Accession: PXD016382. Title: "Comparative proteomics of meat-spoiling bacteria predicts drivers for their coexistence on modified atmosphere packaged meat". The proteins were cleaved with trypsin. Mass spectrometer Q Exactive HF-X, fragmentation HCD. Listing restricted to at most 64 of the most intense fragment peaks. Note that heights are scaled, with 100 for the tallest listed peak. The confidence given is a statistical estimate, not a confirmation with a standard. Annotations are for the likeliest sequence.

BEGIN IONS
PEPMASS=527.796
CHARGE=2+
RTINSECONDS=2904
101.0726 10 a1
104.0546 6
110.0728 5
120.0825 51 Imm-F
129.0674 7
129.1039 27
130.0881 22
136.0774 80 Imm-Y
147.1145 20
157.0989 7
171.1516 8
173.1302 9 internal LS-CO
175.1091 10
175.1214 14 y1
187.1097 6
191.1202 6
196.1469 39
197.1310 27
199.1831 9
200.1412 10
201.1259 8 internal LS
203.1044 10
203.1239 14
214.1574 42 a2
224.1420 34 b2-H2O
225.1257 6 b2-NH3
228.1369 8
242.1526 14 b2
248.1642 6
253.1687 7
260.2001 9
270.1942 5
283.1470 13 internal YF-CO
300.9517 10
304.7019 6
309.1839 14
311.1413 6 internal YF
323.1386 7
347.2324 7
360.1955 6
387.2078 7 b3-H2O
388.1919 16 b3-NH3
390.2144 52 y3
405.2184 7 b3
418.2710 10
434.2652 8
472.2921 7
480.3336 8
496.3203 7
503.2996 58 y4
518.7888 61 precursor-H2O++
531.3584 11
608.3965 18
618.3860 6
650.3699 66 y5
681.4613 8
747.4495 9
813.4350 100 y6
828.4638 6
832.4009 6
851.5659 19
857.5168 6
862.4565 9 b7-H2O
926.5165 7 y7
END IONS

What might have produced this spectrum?
QLYFLSQR (99%)
Probably mixed in: LRPLQIDEAISVTK (3+, m/z 528.32): y1 147.1145, y2 248.1642, b2 270.1942, y3 347.2324, y4 434.2652, b4 480.3336, b5 608.3965, y6 618.3860